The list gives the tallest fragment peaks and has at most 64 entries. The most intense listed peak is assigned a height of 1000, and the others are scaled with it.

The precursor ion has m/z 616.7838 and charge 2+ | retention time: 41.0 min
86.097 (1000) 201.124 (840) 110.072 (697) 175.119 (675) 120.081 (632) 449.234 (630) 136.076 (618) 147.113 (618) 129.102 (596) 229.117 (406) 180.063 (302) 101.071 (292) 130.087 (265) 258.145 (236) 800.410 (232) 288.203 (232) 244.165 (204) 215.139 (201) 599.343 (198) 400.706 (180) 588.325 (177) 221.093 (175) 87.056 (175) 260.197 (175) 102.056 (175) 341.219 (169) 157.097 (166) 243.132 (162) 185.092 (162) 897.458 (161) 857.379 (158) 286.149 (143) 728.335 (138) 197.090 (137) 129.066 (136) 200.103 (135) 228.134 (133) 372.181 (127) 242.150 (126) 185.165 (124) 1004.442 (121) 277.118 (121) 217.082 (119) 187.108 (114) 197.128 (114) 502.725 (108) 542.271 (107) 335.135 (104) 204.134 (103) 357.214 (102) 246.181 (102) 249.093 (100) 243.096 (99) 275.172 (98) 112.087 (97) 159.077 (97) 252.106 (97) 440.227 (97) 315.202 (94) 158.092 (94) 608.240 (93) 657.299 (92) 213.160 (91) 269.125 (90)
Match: DLFEADHNSGK (confidence 99%)
Formula: C52H77N15O20 | Calculated monoisotopic mass: 1231.5469 Da | Precursor error: +5.0 ppm | Backbone bonds with an ion: 7 of 10 | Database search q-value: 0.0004 | Protein: Lariat debranching enzyme (dbr-1, Q966M6) | Protein's organism: Caenorhabditis elegans | Residues the ladder does not order: D1-L2, H7-S9
Annotation:
* 86.097 = imm L/I
* 87.056 = imm N
* 102.056 = imm E
* 110.072 = imm H
* 120.081 = imm F
* 129.102 = y1-H2O
* 130.087 = y1-NH3
* 147.113 = y1
* 187.108 = y2-NH3
* 201.124 = a2
* 204.134 = y2
* 229.117 = b2
* 502.725 = y9^2
* 542.271 = y5
* 657.299 = y6
* 728.335 = y7
* 857.379 = y8
* 1004.442 = y9

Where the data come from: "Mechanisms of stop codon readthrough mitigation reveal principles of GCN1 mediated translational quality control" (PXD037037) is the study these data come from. Organisms in this study: Caenorhabditis elegans and Homo sapiens. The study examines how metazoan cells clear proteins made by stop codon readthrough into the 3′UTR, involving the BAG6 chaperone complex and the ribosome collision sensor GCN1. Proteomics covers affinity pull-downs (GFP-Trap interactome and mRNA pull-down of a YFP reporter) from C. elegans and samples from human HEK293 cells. The peptides come from proteins digested with trypsin. Instrument used: Q Exactive HF. Fragmentation used: HCD.